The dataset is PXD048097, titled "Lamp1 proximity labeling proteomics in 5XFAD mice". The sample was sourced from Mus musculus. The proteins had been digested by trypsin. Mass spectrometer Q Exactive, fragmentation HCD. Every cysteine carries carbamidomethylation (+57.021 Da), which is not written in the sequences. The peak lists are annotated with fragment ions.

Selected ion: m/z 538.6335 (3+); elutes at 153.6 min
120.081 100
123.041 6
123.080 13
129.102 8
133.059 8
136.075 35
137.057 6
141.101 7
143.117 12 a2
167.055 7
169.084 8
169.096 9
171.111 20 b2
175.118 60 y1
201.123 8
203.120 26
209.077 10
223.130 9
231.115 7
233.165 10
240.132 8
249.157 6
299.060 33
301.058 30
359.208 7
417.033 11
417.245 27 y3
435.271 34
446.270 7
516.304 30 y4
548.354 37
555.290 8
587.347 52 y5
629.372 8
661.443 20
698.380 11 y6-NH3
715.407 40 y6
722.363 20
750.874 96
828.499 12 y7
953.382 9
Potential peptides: {"LGTNVDSVLQAVIER": "near certain, 99%"}
PTMs: none | Calculated mass: 1612.8784 Da | Intensity explained: 30% | Cleavages seen: 7 of 14 | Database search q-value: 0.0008 | Organism: Mus musculus